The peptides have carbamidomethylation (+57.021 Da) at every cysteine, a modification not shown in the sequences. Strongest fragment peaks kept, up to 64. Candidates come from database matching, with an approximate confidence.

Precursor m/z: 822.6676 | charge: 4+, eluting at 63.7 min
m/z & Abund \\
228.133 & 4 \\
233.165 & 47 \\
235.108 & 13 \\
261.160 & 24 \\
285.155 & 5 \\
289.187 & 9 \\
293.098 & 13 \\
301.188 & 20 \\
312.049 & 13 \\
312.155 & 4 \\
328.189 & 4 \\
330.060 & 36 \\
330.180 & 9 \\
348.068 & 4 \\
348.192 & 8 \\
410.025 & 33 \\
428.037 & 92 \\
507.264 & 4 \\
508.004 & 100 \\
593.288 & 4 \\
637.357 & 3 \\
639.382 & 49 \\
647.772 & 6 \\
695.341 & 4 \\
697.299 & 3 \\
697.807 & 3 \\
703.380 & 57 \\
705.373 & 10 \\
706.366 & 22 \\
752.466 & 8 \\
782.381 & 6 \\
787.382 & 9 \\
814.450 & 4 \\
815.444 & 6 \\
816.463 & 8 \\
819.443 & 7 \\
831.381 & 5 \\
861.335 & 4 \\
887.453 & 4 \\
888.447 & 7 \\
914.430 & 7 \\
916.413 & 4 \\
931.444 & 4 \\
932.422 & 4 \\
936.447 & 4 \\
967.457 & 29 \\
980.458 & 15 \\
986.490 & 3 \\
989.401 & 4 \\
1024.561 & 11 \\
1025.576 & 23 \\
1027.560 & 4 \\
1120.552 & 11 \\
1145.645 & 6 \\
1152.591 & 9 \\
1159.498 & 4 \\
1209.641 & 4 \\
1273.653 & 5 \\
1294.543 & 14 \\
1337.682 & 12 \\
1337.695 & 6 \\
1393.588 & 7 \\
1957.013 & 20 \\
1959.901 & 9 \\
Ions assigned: 233.165 a2, 261.160 b2, 289.187 y3, 330.180 b3-H2O, 348.192 b3, 639.382 y7-CH4SO, 695.341 b6, 703.380 y7, 752.466 y8-CH4SO, 816.463 y8, 1024.561 y10, 1145.645 y13-CH4SO, 1209.641 y13, 1337.695 y15
Interpretation: LFSFAESAESHGYQVIIAGAGGAAHLPGM(+15.99)IAAK
Confidence: high, 90%
Modified residues: oxidation on M29; Molecular formula: C148H227N39O44S; Calculated mass: 3286.6445 Da; Error: -1.0 ppm; Stretches of unproven order: L1-F2, F4-E6, S7-A18, G19-A20, G21-A23, A24-H25, P27-I30, A31-K33

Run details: Protease for the digest: trypsin.